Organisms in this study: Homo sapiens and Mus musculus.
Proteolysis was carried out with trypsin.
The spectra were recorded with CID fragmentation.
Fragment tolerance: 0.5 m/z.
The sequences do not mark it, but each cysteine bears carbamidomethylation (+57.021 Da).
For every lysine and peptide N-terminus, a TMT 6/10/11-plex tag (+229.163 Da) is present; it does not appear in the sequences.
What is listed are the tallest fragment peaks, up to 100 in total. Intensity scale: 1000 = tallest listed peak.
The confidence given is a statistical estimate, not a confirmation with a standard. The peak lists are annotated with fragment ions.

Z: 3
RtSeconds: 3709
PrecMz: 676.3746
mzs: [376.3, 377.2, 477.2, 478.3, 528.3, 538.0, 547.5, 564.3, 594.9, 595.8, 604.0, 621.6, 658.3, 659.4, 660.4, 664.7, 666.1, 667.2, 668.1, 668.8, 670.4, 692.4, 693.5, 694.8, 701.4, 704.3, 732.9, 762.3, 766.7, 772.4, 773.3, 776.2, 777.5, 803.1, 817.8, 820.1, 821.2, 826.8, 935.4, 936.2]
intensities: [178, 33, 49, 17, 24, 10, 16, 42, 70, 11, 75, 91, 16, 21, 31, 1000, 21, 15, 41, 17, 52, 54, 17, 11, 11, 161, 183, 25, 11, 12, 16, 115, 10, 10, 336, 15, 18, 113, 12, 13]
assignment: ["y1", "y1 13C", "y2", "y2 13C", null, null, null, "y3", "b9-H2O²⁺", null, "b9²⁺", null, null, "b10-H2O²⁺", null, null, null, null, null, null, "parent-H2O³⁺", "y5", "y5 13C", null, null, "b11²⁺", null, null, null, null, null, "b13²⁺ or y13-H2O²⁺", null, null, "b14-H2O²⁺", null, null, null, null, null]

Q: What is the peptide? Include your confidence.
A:
1. QTEIAYGTLEAGSTK (prob. 99%)

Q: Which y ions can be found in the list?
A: y1, y2, y3 and y5.

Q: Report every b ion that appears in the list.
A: b9 and b11.

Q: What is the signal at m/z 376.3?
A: It is y1 at m/z 376.3: the last residue (K), charge 1+.